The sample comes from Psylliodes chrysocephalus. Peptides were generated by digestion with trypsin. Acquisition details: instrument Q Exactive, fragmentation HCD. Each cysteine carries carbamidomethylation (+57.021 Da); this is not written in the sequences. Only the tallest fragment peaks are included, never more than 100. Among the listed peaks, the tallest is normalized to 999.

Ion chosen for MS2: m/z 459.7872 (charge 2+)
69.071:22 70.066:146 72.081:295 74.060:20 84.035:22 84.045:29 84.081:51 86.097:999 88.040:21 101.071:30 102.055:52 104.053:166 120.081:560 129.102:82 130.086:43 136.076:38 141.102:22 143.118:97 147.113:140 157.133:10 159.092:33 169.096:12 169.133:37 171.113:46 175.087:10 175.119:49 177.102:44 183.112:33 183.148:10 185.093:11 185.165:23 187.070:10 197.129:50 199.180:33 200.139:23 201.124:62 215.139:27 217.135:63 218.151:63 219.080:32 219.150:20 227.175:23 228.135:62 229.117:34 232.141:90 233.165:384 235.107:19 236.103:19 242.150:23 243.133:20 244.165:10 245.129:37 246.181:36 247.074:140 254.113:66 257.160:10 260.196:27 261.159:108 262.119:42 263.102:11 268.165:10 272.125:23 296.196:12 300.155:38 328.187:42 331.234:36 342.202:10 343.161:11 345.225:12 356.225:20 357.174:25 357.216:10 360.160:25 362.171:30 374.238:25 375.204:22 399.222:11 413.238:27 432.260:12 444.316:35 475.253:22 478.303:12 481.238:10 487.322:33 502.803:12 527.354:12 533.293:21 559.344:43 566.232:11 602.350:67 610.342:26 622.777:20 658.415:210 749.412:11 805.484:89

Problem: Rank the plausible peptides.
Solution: IFVDILAK
Conf.: 0.99

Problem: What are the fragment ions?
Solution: 72.08: immonium V; 84.08: immonium K-NH3; 86.10: immonium L/I; 88.04: immonium D; 120.08: immonium F; 129.10: y1-H2O; 130.09: y1-NH3; 147.11: y1; 199.18: int. IL-CO; 200.14: y2-H2O; 201.12: y2-NH3; 218.15: y2; 227.18: int. IL; 229.12: int. DI; 233.17: a2; 261.16: b2; 328.19: int. VDI; 331.23: y3; 342.20: int. DIL; 362.17: int. FVD; 413.24: int. DILA; 444.32: y4; 475.25: b4; 559.34: y5; 658.42: y6; 805.48: y7